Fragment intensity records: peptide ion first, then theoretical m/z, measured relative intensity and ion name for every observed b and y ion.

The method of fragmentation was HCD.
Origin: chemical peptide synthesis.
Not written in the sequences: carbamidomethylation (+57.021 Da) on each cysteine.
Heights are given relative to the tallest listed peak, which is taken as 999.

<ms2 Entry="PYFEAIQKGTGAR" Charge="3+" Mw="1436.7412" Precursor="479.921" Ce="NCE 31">
<mz>175.119 261.123 295.174 303.178 359.204 404.225 408.192 415.746 451.264 461.247 515.786 537.234 589.320 608.271 670.852 717.400 721.356 830.484 901.521 1030.564</mz>
<intensity>80 230 50 50 40 120 50 110 210 839 190 130 999 260 430 480 60 160 250 140</intensity>
<label>"y1+" "b2+" "y6++" "y3+" "y7++" "y4+" "b3+" "y8++" "y9++" "y5+" "y10++" "b4+" "y11++" "b5+" "y12++" "y7+" "b6+" "y8+" "y9+" "y10+"</label>
</ms2>

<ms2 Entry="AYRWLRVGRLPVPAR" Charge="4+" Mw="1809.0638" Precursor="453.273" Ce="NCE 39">
<mz>172.108 175.119 235.108 246.156 343.209 386.893 391.209 411.935 423.740 424.588 433.272 442.277 456.939 473.961 482.806 489.961 501.785 522.312 539.330 545.991 577.288 579.836 652.414</mz>
<intensity>70 999 30 80 739 290 100 20 100 30 80 100 50 80 190 100 30 60 310 50 30 30 70</intensity>
<label>"y3++" "y1+" "b2+" "y2+" "y3+" "b9+++" "b3+" "y11+++" "b6++" "b10+++" "y8++" "y4+" "b11+++" "y12+++" "y9++" "b12+++" "b8++" "b13+++" "y5+" "b14+++" "b4+" "b9++" "y6+"</label>
</ms2>

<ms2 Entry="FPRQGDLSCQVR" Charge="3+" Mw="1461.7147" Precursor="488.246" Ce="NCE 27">
<mz>175.119 274.187 281.642 325.158 351.172 381.700 402.246 407.714 451.230 562.277 586.310 595.275 609.804 649.309 658.330 701.337 762.393 814.421 901.453</mz>
<intensity>80 80 90 140 350 30 230 80 70 559 20 30 160 839 999 420 120 150 60</intensity>
<label>"y1+" "y2+" "y4++" "y5++" "b6++" "y6++" "y3+" "b7++" "b8++" "y4+" "b5+" "b10++" "y10++" "y5+" "y11++" "b6+" "y6+" "b7+" "b8+"</label>
</ms2>

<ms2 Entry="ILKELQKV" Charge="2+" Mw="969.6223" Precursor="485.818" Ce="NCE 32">
<mz>118.086 227.175 246.181 372.734 374.240 427.279 429.276 484.313 487.324 597.397 616.366 725.456 744.461 857.545</mz>
<intensity>70 232 349 418 70 23 372 163 186 93 349 93 999 372</intensity>
<label>"y1+" "b2+" "y2+" "y6++" "y3+" "b7++" "y7++" "b4+" "y4+" "b5+" "y5+" "b6+" "y6+" "y7+"</label>
</ms2>

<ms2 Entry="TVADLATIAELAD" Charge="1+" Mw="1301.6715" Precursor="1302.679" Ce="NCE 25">
<mz>387.187 500.271 518.246 571.309 631.330 672.356 732.377 785.440 856.477 985.520 1098.604 1169.641</mz>
<intensity>70 158 53 403 70 561 140 701 526 999 386 175</intensity>
<label>"b4+" "b5+" "y5+" "b6+" "y6+" "b7+" "y7+" "b8+" "b9+" "b10+" "b11+" "b12+"</label>
</ms2>

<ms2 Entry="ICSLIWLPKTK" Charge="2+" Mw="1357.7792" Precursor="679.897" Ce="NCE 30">
<mz>147.113 248.160 274.122 361.154 376.255 473.308 474.238 586.392 587.322 623.355 772.472 885.556 998.640 1085.672 1212.681 1245.702</mz>
<intensity>80 140 440 390 40 999 280 310 60 230 739 440 160 739 20 130</intensity>
<label>"y1+" "y2+" "b2+" "b3+" "y3+" "y4+" "b4+" "y5+" "b5+" "y10++" "y6+" "y7+" "y8+" "y9+" "b10+" "y10+"</label>
</ms2>

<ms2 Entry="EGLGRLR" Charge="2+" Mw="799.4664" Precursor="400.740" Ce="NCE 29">
<mz>175.119 187.071 251.166 288.203 307.708 336.219 444.304 501.326 513.278 614.410 626.362 671.431</mz>
<intensity>549 380 30 190 60 999 999 380 140 979 90 979</intensity>
<label>"y1+" "b2+" "y4++" "y2+" "y5++" "y6++" "y3+" "y4+" "b5+" "y5+" "b6+" "y6+"</label>
</ms2>

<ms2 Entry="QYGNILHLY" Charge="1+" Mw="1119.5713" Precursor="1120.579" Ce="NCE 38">
<mz>182.081 292.129 295.165 349.151 432.224 463.194 545.308 576.278 689.362 826.421 939.505</mz>
<intensity>54 459 216 378 999 810 108 270 108 189 27</intensity>
<label>"y1+" "b2+" "y2+" "b3+" "y3+" "b4+" "y4+" "b5+" "b6+" "b7+" "b8+"</label>
</ms2>